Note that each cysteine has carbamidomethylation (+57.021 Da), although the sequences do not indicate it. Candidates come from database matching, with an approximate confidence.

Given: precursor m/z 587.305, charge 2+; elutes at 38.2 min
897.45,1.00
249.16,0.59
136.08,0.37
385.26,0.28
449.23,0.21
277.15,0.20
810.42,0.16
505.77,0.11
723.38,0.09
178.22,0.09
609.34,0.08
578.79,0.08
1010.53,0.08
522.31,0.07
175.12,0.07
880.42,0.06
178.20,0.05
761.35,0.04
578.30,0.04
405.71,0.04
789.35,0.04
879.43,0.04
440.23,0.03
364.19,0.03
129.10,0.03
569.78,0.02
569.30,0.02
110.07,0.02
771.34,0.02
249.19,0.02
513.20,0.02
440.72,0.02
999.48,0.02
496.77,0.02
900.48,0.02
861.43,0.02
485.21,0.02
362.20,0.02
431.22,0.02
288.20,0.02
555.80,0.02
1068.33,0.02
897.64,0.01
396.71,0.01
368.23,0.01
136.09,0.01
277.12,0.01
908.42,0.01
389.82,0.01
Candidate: YLSSNSHPLR
Probability correct: 99%
Also possible: none
Elemental formula: C51H80N16O16
Share of listed intensity explained: 90%
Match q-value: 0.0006
Measured neutral mass: 1172.595 Da
Cleavage: one end was not made by the enzyme
Residues the ladder does not order: none
Marked peaks: 897.45 = y(8), 249.16 = a(2), 136.08 = imm Y, 385.26 = y(3), 449.23 = y(8)++, 277.15 = b(2), 810.42 = y(7), 505.77 = y(9)++, 723.38 = y(6), 609.34 = y(5), 578.79 = precursor-NH3++, 1010.53 = y(9), 522.31 = y(4), 175.12 = y(1), 880.42 = y(8)-NH3, 761.35 = a(7), 578.30 = precursor-H2O++, 405.71 = y(7)++, 789.35 = b(7), 879.43 = y(8)-H2O, 440.23 = y(8)-H2O++, 364.19 = b(3), 110.07 = imm H, 771.34 = b(7)-H2O, 440.72 = y(8)-NH3++, 999.48 = b(9), 496.77 = y(9)-H2O++, 362.20 = y(6)++, 288.20 = y(2), 396.71 = y(7)-H2O++, 368.23 = y(3)-NH3

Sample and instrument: Sample species: Macaca mulatta. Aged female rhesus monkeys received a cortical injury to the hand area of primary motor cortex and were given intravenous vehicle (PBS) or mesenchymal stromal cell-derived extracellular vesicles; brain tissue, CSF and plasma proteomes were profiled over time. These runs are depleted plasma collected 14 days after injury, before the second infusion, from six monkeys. Recorded for this sample: material: depleted plasma; health: cortical injury of primary motor cortex; time: 14 days after injury (before second infusion). For digestion, trypsin was used. The instrument was Orbitrap Fusion Lumos, and the fragmentation method was HCD.